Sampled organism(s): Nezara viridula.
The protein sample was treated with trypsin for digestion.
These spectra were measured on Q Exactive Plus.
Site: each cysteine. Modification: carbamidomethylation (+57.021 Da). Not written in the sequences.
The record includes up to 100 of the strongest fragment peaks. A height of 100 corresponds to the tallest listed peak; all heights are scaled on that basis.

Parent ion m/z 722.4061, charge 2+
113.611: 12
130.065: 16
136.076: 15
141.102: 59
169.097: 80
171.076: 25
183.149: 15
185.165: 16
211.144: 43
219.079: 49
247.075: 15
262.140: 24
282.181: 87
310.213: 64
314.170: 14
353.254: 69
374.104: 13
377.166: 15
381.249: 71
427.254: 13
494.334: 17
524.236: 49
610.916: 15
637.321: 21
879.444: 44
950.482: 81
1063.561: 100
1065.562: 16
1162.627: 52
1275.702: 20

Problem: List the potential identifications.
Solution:
  APLVLAELLFDDK (0.99)

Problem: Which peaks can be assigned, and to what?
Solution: 262.140 y2 | 377.166 y3 | 524.236 y4 | 637.321 y5 | 879.444 y7 | 950.482 y8 | 1063.561 y9 | 1162.627 y10 | 169.097 b2 | 282.181 b3 | 381.249 b4 | 494.334 b5 | 141.102 a2 | 353.254 a4 | 183.149 internal PL-CO | 211.144 internal PL | 310.213 internal PLV | 314.170 internal LAE | 427.254 internal LAEL

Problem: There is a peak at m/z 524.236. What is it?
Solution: mz=524.236; ion=y4; description=the last 4 residues (FDDK), charge 1+

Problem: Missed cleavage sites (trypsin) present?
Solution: No missed cleavages.